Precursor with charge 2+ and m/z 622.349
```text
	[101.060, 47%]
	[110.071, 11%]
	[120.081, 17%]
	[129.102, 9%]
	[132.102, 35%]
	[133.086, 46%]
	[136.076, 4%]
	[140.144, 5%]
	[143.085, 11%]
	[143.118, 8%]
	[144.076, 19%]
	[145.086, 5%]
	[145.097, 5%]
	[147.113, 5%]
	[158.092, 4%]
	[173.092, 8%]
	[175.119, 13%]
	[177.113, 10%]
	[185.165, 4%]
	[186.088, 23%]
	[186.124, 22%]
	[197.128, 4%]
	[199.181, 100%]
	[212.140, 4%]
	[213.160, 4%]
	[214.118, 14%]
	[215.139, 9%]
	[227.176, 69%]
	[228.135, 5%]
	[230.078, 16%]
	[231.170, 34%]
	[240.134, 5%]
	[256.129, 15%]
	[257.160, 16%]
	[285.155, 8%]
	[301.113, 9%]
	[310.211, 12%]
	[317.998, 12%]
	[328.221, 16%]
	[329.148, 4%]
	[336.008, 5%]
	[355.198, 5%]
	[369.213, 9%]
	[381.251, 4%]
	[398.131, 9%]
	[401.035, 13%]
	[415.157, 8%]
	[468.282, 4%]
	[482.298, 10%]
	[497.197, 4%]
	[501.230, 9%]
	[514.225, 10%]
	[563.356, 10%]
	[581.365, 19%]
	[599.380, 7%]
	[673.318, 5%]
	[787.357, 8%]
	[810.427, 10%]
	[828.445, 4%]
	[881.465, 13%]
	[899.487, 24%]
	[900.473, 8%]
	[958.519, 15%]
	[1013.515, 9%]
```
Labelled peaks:
- 132.102: y1
- 145.097: int. TA-28
- 158.092: int. NA-28
- 173.092: int. TA
- 186.088: int. NA
- 186.124: int. NV-28
- 197.128: int. LT-18
- 199.181: a2
- 213.160: y2-18
- 214.118: int. NV
- 215.139: int. LT
- 227.176: b2
- 230.078: int. DN
- 231.170: y2
- 285.155: int. ANV
- 301.113: int. DNA
- 310.211: b3-18
- 328.221: b3
- 329.148: int. VDN
- 381.251: b4-18
- 415.157: int. DNAN
- 482.298: b5-18
- 581.365: b6-18
- 599.380: b6
- 810.427: b8-18
- 828.445: b8
- 881.465: b9-18
- 899.487: b9
- 1013.515: b10
Suggested sequence: ILTATVDNANVL (prob. 99%)
Mods: none | Chemical formula: C54H94N14O19 | Calculated mass: 1242.6820 Da | Backbone bonds with an ion: 7 of 11 | Taxon: Homo sapiens | Precursor neutral mass: 1242.683 Da

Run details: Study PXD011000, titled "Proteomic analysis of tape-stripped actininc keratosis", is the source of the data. The analysed material came from Homo sapiens. Sample details: material: skin stratum corneum (tape strip); clinical group: normal skin. Protease used: trypsin. Instrument: Q Exactive (fragmentation by HCD).